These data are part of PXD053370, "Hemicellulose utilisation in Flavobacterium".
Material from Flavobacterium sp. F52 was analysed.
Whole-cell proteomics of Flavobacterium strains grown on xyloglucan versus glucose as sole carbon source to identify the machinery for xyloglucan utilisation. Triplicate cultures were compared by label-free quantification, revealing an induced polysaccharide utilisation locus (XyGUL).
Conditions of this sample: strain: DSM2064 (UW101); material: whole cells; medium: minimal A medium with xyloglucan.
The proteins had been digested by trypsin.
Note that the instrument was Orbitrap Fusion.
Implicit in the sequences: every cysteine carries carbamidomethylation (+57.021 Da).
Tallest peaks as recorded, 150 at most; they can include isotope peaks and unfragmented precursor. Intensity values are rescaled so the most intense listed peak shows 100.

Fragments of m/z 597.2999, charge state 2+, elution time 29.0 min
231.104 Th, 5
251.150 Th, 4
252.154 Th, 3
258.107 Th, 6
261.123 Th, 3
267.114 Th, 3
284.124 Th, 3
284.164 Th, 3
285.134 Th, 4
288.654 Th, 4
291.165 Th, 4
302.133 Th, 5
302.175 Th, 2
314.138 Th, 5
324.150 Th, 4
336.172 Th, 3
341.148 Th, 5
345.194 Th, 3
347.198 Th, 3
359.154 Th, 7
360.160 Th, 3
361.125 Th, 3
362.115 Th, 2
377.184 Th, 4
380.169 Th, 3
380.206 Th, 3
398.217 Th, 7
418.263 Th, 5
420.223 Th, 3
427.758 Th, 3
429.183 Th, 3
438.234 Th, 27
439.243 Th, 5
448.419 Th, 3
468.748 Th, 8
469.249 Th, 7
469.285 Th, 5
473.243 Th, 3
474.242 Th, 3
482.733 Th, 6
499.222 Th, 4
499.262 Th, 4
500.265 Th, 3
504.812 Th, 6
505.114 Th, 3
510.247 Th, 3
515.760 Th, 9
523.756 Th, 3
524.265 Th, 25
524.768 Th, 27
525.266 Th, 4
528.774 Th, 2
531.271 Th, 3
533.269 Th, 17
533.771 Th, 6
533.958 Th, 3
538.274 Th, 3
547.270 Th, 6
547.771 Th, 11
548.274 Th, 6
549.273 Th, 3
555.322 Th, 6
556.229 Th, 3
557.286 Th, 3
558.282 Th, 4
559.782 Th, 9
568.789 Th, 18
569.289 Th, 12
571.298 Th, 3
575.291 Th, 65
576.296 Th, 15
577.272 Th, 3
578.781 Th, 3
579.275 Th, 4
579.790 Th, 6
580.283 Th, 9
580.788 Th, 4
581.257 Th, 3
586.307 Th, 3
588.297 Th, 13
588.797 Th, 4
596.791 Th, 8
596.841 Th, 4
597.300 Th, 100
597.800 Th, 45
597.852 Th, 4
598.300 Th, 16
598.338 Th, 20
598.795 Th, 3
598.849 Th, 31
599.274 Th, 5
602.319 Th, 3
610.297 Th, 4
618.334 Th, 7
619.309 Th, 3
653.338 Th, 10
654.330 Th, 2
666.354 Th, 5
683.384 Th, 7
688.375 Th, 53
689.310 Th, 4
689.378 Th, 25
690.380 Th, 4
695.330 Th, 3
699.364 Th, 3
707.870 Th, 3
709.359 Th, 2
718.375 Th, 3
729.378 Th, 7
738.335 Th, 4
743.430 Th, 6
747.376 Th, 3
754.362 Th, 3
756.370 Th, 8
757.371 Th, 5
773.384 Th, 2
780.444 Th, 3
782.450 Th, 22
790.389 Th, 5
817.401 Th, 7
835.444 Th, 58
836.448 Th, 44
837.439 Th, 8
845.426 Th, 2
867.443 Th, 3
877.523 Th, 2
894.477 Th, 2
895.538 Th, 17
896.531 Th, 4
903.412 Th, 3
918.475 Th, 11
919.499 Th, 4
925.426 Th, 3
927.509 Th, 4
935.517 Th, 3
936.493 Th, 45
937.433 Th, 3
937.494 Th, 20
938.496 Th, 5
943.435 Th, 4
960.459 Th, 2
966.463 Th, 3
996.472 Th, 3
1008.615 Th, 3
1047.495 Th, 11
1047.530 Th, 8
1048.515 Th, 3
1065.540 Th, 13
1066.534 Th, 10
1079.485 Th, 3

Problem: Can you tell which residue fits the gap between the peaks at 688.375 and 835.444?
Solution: The residue mass of phenylalanine (F) is 147.068, which matches the gap of 147.069.

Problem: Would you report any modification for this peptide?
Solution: The answer is no.

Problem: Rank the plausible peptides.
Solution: GAETFLHFGSK
ID confidence: very high

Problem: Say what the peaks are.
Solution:
m/z 251.150: int LH
m/z 258.107: b3
m/z 284.124: int AET-H2O
m/z 285.134: int HF
m/z 291.165: y3
m/z 302.133: int AET
m/z 341.148: b4-H2O
m/z 359.154: b4
m/z 360.160: b4 isotope
m/z 398.217: int FLH
m/z 420.223: y4-H2O
m/z 438.234: y4
m/z 468.748: y8++
m/z 469.249: y8++ isotope
m/z 499.262: int TFLH
m/z 524.265: y9-H2O++
m/z 524.768: y9-H2O++ isotope
m/z 525.266: y9-H2O++ 2nd isotope
m/z 533.269: y9++
m/z 533.771: y9++ isotope
m/z 557.286: y5-H2O
m/z 559.782: y10-H2O++
m/z 568.789: y10++
m/z 569.289: y10++ isotope
m/z 575.291: y5
m/z 576.296: y5 isotope
m/z 588.297: precursor-H2O++
m/z 588.797: precursor-H2O++ isotope
m/z 597.300: precursor++
m/z 597.800: precursor++ isotope
m/z 598.300: precursor++ 2nd isotope
m/z 619.309: b6
m/z 688.375: y6
m/z 689.378: y6 isotope
m/z 690.380: y6 2nd isotope
m/z 756.370: b7
m/z 757.371: b7 isotope
m/z 835.444: y7
m/z 836.448: y7 isotope
m/z 918.475: y8-H2O
m/z 936.493: y8
m/z 937.494: y8 isotope
m/z 938.496: y8 2nd isotope
m/z 960.459: b9
m/z 1047.495: b10
m/z 1047.530: y9-H2O
m/z 1048.515: y9-NH3
m/z 1065.540: y9
m/z 1066.534: y9 isotope

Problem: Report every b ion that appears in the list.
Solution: b3, b4, b6, b7, b9 and b10.